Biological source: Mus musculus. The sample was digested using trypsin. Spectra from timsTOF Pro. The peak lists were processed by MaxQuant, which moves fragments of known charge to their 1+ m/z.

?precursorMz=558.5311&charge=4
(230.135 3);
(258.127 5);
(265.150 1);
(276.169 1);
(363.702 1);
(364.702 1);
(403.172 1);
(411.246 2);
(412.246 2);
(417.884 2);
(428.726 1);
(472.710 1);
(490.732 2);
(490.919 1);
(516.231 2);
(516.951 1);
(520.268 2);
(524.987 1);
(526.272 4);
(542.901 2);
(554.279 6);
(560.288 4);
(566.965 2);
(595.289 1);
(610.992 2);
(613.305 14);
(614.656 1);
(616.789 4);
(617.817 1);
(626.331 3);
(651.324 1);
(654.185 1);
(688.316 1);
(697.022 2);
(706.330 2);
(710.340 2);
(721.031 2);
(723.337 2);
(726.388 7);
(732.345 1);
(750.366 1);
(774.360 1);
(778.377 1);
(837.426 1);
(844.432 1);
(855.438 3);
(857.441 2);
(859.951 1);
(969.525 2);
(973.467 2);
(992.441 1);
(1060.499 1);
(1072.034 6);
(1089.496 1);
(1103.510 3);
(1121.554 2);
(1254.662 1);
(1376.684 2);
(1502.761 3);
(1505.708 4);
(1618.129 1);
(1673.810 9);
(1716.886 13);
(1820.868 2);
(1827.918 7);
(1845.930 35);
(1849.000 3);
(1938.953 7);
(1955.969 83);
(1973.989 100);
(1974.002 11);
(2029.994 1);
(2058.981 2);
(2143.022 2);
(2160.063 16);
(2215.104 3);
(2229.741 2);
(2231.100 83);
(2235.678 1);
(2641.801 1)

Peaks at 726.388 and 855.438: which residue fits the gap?
Observed difference: 129.050. Matching residue: glutamate (E). Residue mass: 129.043.

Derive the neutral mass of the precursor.
2230.095 Da = 4 × (m/z − 1.00728).

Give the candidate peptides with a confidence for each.
AWQEK(hib)NHPWLELSDVHR
Conf.: strong

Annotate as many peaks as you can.
1973.989 -> y15, 2231.100 -> p, 1955.969 -> y15-H2O, 1845.930 -> y14, 2160.063 -> y16, 613.305 -> y5, 1716.886 -> y13, 726.388 -> y6, 1827.918 -> y14-H2O, 1072.034 -> y16-NH3++, 554.279 -> p-NH3++++, 258.127 -> b2, 526.272 -> y4, 1505.708 -> b11, 626.331 -> y10++, 1502.761 -> y12, 855.438 -> y7, 417.884 -> y10+++, 490.732 -> b7++, 1820.868 -> b14, 2143.022 -> y16-NH3, 1376.684 -> b10, 411.246 -> y3, 595.289 -> y5-H2O, 617.817 -> y10-NH3++, 837.426 -> y7-H2O, 363.702 -> y6++, 1060.499 -> b8-NH3

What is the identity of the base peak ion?
The ion y15 accounts for m/z 1973.989: the last 15 residues (QEKNHPWLELSDVHR), charge 1+.

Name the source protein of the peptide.
Polymerase delta-interacting protein 2 (Poldip2, Q91VA6), residues 219 to 235.

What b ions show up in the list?
b2, b7, b10, b11 and b14.